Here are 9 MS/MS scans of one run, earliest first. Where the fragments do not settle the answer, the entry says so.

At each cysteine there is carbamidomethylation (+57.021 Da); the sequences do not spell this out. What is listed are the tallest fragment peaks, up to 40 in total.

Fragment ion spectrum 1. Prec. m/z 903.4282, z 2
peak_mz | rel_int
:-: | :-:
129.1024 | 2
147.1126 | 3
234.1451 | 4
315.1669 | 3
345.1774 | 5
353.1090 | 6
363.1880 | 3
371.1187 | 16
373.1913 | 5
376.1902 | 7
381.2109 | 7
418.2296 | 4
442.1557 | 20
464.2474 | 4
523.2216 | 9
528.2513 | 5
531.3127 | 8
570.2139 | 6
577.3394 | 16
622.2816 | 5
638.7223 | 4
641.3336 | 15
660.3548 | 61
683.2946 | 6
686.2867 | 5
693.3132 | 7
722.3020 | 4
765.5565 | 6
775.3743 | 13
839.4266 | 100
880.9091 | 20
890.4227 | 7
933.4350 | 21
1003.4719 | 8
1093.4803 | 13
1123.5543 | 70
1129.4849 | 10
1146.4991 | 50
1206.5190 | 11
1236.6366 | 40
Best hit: AN[Ammonia-loss]SDAQLGKYDPSIESK (moderate, 70%) / anything else (very weak, 30%)
Explained peaks: 1123.5543: y10 | 660.3548: y6 | 1146.4991: b11 | 1236.6366: y11 | 442.1557: b5 | 371.1187: b4 | 775.3743: y7 | 1129.4849: b11-NH3 | 353.1090: b4-H2O | 683.2946: b7 | 570.2139: b6 | 345.1774: y3-H2O | 622.2816: b12^2 | 234.1451: y2 | 722.3020: b8-H2O | 147.1126: y1 | 363.1880: y3 | 129.1024: y1-H2O

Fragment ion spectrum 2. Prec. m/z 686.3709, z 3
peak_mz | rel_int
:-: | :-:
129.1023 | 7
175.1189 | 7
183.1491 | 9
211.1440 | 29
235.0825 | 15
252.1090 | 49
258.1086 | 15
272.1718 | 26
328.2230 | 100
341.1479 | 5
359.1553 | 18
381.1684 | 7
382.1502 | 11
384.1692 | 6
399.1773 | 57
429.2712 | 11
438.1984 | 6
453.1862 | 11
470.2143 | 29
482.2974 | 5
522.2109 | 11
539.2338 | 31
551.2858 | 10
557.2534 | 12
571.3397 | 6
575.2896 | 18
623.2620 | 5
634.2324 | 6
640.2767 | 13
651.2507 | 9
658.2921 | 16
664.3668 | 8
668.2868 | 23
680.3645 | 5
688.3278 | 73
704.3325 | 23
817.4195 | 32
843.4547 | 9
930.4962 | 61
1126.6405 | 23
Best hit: VKHFATVM[Oxidation]PVLLEGAANSR via the M+1 peak (strong, 90%)
Calculated mass: 2055.0935 Da
Explained peaks: 930.4962: b8 | 817.4195: y8 | 211.1440: b2-NH3 | 1126.6405: y11 | 704.3325: y7 | 575.2896: y6 | 258.1086: internal EGA | 175.1189: y1 | 680.3645: precursor-NH3^3

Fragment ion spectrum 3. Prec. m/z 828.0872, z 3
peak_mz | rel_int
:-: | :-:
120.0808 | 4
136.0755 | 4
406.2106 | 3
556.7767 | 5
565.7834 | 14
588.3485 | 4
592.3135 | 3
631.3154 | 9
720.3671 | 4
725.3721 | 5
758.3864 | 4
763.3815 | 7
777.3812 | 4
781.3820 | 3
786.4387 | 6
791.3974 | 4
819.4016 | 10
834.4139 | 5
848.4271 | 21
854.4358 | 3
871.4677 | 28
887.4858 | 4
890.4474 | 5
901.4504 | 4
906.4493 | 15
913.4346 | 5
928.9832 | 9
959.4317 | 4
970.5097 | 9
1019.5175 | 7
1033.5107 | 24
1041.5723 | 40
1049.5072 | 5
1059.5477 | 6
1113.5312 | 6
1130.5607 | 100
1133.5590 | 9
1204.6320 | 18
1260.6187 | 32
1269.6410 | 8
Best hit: FDGVKPNIVAYFPGQGAQSVGMAK via the M+1 peak (strong, 90%)
Calculated mass: 2480.2522 Da
Explained peaks: 1130.5607: y12 | 1041.5723: b10 | 871.4677: b8 | 1033.5107: y11 | 848.4271: y9 | 1204.6320: b11 | 565.7834: y12^2 | 1113.5312: y12-NH3 | 556.7767: y12-H2O^2 | 791.3974: y8 | 136.0755: imm. Y | 120.0808: imm. F | 720.3671: y7 | 758.3864: b7 | 406.2106: y4 | 854.4358: b8-NH3 | 592.3135: y6

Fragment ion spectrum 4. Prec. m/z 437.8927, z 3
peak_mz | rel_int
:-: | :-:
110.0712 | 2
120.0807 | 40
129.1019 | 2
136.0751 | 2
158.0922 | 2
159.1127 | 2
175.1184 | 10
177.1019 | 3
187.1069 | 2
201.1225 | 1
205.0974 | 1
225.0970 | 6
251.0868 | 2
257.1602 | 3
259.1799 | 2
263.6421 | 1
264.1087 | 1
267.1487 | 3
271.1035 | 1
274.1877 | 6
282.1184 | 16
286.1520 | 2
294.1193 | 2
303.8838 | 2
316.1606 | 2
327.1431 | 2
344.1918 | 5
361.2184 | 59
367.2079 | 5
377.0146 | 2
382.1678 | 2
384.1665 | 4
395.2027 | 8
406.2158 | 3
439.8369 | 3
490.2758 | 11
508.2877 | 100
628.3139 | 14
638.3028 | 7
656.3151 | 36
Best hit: SHGLFGGFFSVR via the M+1 peak (very strong, 99%)
Calculated mass: 1309.6568 Da
Explained peaks: 508.2877: y4 | 361.2184: y3 | 120.0807: imm. F | 656.3151: b7 | 282.1184: b3 | 628.3139: a7 | 490.2758: y4-H2O | 175.1184: y1 | 395.2027: b4 | 638.3028: b7-H2O | 225.0970: b2 | 274.1877: y2 | 344.1918: y3-NH3 | 367.2079: a4 | 177.1019: internal FG-CO | 257.1602: y2-NH3 | 158.0922: y1-NH3 | 159.1127: internal SV-CO | 187.1069: internal SV | 110.0712: imm. H | 205.0974: internal FG | 264.1087: b3-H2O

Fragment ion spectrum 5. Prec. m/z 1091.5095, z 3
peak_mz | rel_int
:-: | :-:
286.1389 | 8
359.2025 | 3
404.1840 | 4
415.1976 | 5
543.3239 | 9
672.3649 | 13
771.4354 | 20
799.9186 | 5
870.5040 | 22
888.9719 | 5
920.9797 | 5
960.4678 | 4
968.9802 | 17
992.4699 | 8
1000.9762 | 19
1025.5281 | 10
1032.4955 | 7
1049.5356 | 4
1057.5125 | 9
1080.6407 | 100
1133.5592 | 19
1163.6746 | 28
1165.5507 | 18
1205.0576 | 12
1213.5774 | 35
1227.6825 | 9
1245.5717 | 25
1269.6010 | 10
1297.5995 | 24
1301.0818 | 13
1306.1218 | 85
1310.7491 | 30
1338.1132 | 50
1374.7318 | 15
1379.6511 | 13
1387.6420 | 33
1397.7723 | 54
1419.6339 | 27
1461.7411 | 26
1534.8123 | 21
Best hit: EGVFYGQCSEICGANHSFM[Oxidation]PIVVEAISPR via the M+2 peak (very strong, 99%)
Calculated mass: 3269.4944 Da
Explained peaks: 1080.6407: y10 | 1306.1218: y24-CH4SO^2 | 1397.7723: y13-CH4SO | 1338.1132: y24^2 | 1213.5774: y22-CH4SO^2 | 1387.6420: y25-CH4SO^2 | 1310.7491: y12-CH4SO | 1163.6746: y11-CH4SO | 1419.6339: y25^2 | 1245.5717: y22^2 | 870.5040: y8 | 771.4354: y7 | 1000.9762: y18^2 | 1133.5592: y21-CH4SO^2 | 1165.5507: y21^2 | 968.9802: y18-CH4SO^2 | 1374.7318: y12 | 1301.0818: y23-NH3^2 | 672.3649: y6 | 1025.5281: y19-CH4SO^2 | 1057.5125: y19^2 | 1227.6825: y11 | 543.3239: y5 | 286.1389: b3 | 992.4699: y18-NH3^2 | 799.9186: y14^2 | 888.9719: y17-CH4SO^2 | 415.1976: b4-H2O | 920.9797: y17^2 | 359.2025: y3

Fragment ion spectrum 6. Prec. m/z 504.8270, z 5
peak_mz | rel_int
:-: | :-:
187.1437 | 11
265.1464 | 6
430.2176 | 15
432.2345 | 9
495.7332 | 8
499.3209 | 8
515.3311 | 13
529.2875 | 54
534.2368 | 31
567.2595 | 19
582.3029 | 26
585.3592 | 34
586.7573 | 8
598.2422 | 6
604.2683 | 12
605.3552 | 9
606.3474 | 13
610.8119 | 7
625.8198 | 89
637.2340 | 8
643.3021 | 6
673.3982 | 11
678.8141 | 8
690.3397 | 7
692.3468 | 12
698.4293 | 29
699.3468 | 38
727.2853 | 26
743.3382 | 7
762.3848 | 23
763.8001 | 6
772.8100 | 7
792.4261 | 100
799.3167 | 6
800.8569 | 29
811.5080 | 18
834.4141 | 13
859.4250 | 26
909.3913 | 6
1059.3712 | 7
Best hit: not identified

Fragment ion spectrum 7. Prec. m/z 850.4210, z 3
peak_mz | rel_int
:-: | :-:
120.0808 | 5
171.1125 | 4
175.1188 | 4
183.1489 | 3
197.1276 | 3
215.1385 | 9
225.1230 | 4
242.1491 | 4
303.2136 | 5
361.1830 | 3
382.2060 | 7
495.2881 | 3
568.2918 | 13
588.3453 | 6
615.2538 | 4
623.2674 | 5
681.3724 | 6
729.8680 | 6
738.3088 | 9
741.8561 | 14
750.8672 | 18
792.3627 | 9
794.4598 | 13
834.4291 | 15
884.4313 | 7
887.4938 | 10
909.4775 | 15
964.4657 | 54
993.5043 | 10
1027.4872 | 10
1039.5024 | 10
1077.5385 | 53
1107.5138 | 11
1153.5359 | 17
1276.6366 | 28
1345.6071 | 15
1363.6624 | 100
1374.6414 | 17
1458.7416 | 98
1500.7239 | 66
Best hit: ELGFDSLWVHSGYFDIIQQHR via the M+2 peak (strong, 90%)
Calculated mass: 2546.2343 Da
Explained peaks: 1363.6624: y11 | 1500.7239: y12 | 1276.6366: y10 | 750.8672: y12^2 | 909.4775: y7 | 741.8561: y12-H2O^2 | 794.4598: y6 | 568.2918: y4 | 993.5043: y16^2 | 215.1385: a2 | 884.4313: y14-H2O^2 | 681.3724: y5 | 120.0808: imm. F | 225.1230: b2-H2O | 171.1125: internal LG | 175.1188: y1 | 242.1491: internal IQ

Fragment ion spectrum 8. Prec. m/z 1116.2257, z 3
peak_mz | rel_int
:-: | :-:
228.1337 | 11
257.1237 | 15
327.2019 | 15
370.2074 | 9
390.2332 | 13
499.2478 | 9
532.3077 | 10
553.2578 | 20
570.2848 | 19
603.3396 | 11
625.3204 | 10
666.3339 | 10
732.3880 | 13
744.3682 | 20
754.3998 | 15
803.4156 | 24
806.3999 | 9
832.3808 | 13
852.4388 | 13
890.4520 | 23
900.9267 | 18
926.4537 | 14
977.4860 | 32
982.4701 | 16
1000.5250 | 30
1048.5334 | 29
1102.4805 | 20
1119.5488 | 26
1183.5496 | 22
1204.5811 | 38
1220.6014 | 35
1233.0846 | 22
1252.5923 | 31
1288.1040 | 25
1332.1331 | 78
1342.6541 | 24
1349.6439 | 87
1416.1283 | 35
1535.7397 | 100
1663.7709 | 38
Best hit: AANLEALAESLAIDYHQSVETAASSAEAAATAAK via the M+1 peak (very strong, 99%)
Calculated mass: 3344.6372 Da
Explained peaks: 1535.7397: y17 | 1349.6439: y15 | 1332.1331: y27^2 | 1663.7709: y18 | 1220.6014: y14 | 977.4860: y11 | 1048.5334: y12 | 1119.5488: y13 | 1288.1040: y26-NH3^2 | 803.4156: y9 | 890.4520: y10 | 553.2578: b6-NH3 | 570.2848: b6 | 900.9267: y19^2 | 982.4701: y20^2 | 754.3998: b8 | 257.1237: b3 | 390.2332: y4 | 732.3880: y8 | 228.1337: internal NL | 603.3396: y7 | 666.3339: b7-NH3 | 532.3077: y6 | 370.2074: b4 | 499.2478: b5

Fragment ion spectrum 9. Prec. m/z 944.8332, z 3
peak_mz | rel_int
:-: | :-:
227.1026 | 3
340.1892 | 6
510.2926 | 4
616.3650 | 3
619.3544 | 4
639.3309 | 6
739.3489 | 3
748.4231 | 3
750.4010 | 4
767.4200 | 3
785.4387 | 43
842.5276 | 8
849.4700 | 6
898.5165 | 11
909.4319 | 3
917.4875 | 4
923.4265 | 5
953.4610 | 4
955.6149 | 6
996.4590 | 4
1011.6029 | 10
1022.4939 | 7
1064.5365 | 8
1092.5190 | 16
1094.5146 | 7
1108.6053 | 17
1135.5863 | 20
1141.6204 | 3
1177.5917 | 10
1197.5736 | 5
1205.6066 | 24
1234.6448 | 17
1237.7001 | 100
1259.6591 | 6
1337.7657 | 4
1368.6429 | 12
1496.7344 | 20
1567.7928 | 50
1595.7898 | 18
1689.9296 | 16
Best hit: GIESVEGVEAVIYQVPEILPAEVLEK with a sodium ion in place of a proton (+21.982 Da) (unlocalised) (weak, 40%) / anything else (weak, 60%)
Explained peaks: 1237.7001: y11 | 1567.7928: a15 | 785.4387: y7 | 1205.6066: b12 | 1496.7344: b14 | 1595.7898: b15 | 1092.5190: b11 | 1368.6429: b13 | 898.5165: y8 | 1011.6029: y9 | 639.3309: internal PAEVLE | 619.3544: y11^2 | 510.2926: internal PAEVL | 227.1026: internal PE | 767.4200: y7-H2O

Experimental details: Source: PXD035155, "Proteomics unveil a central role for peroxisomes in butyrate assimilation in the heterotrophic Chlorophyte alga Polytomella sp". Species sampled: Polytomella sp. SAG 198.80. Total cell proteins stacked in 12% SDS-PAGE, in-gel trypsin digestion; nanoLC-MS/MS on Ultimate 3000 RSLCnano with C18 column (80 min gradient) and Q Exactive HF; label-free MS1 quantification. Experimental condition: strain: SAG 198.80; material: cells; medium: HBP medium with butyrate (1 gC/L); time: exponential growth phase. The proteins were cleaved with trypsin. Measurements were performed with Q Exactive HF as the instrument.